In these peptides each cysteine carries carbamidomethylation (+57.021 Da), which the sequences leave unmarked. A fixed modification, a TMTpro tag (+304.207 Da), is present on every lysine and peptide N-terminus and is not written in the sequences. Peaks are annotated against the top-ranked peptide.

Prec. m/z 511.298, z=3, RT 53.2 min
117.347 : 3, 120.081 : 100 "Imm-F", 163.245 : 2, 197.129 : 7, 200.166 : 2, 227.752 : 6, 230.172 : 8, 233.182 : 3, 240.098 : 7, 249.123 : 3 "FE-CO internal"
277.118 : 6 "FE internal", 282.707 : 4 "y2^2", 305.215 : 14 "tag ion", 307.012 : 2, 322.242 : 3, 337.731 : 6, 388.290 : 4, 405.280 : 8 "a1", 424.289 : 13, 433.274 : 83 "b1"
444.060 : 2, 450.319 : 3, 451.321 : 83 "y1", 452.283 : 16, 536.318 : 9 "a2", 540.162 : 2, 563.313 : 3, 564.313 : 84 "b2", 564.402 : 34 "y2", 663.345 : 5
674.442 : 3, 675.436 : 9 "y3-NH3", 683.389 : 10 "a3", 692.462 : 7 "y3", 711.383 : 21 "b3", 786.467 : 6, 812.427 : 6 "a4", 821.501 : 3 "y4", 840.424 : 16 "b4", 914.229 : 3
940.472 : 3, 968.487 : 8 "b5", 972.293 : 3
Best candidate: QMFEQLK (99%)
Modifications: only the fixed ones
Backbone bonds with an ion: 6 of 6
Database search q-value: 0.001
Measured neutral mass: 1530.872 Da

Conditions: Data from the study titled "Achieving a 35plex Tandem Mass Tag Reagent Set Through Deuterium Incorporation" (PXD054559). Sample organism: Homo sapiens. Experimental condition: material: cells. Digest: trypsin. The data were collected using HCD fragmentation.